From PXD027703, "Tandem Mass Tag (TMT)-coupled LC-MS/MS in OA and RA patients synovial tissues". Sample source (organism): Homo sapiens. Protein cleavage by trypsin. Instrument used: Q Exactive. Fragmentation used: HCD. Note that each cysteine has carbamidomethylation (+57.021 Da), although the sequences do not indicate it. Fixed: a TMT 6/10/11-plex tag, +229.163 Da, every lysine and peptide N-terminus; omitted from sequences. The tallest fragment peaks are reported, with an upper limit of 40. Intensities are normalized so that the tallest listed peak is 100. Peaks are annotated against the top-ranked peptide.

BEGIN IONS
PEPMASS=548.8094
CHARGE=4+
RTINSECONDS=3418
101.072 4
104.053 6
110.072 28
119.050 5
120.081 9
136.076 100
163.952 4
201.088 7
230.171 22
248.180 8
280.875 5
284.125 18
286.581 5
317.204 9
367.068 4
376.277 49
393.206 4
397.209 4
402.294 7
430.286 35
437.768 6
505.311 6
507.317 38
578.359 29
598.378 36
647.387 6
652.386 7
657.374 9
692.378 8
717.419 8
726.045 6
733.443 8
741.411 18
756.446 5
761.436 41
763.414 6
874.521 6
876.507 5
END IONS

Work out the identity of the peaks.
| m/z | ion |
|---|---|
| 104.053 | imm. M |
| 136.076 | imm. Y |
| 201.088 | int AE |
| 230.171 | tag ion |
| 317.204 | b1+ |
| 376.277 | y1+ |
| 402.294 | a2+ |
| 430.286 | b2+ |
| 507.317 | y2+ |
| 578.359 | y3+ |
| 598.378 | b4+ |
| 733.443 | a5+ |
| 741.411 | y4+ |
| 761.436 | b5+ |
| 874.521 | b6+ |

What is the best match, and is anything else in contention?
SIPAYLAETLYYAMK
Match probability: 0.99
Close rivals: -

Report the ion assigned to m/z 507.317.
The m/z 507.317 peak is y2+, meaning the last 2 residues (MK), charge 1+.

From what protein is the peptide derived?
Annexin A5 (ANXA5, P08758), residues 246 to 260.

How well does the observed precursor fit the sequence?
The theoretical value, m/z 548.8074, yields a relative error of +3.7 ppm.